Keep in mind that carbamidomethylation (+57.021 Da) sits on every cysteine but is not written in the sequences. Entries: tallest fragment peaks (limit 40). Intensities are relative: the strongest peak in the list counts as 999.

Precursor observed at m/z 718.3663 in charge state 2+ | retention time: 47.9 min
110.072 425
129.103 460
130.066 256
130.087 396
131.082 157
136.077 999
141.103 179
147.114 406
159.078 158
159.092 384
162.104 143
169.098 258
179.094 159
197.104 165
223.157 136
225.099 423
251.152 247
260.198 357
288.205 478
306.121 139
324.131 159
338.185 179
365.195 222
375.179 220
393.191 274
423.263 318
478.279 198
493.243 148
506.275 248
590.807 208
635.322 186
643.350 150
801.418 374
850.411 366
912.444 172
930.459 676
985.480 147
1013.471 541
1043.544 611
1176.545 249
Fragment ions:
147.114 → y1
260.198 → y2
423.263 → y3
643.350 → y5
801.418 → y7
930.459 → y8
1043.544 → y9
590.807 → y10(2+)
169.098 → b2
393.191 → b4
506.275 → b5
635.322 → b6
850.411 → b9
1013.471 → b10
1176.545 → b11
129.103 → y1-H2O
130.087 → y1-NH3
912.444 → y8-H2O
375.179 → b4-H2O
141.103 → a2
365.195 → a4
478.279 → a5
985.480 → a10
131.082 → int(AS-CO)
159.078 → int(AS)
197.104 → int(SH-CO)
223.157 → int(HL-CO)
225.099 → int(SH)
251.152 → int(HL)
338.185 → int(SHL)
110.072 → Imm-H
136.077 → Imm-Y
Proposed peptide: PASHLESAGYYLK - secure
Modified residues: none
Mass error: +2.6 ppm
Share of listed intensity explained: 84%
Bonds covered: 10 of 12
Protein's organism: Homo sapiens
Observed mass: 1434.718 Da
Stretches of unproven order: P1-A2, S7-A8

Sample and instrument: The sample was sourced from Homo sapiens. The peptide ions were fragmented by HCD.